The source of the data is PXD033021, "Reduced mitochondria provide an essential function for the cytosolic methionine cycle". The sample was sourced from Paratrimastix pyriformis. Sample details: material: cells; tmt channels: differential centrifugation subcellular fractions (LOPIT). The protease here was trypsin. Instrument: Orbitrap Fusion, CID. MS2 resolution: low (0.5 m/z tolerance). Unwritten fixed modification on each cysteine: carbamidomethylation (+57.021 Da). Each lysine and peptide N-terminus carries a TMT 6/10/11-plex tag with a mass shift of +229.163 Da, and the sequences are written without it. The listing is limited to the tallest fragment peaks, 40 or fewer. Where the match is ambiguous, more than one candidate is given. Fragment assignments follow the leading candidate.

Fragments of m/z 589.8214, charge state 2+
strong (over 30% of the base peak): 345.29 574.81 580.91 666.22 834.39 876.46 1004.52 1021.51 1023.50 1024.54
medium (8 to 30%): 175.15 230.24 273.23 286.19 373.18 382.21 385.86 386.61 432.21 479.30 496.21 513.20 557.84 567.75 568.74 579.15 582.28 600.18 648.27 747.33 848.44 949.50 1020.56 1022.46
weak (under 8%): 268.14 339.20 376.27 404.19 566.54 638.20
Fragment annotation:
* 666.22 = b4
* 580.91 = parent-H2O++
* 834.39 = y7
* 876.46 = b6
* 1004.52 = b7
* 345.29 = b1
* 648.27 = b4-H2O
* 513.20 = y4
* 579.15 = b3
* 496.21 = y4-NH3
* 848.44 = a6
* 747.33 = y6
* 175.15 = y1
* 432.21 = b2
* 600.18 = y5
* 286.19 = y2-NH3
* 582.28 = y5-H2O
* 404.19 = a2
* 638.20 = a4
Putative peptide: DSFSPLQR 0.99
PTMs: only the fixed ones | Formula: C49[13C]4H84N13[15N]O16 | Theoretical neutral mass: 1177.6294 Da | Mass error: -1.0 ppm | Matched intensity: 61% | Cleavages seen: 6 of 7 | Order not fixed by the main ion series: P5-L6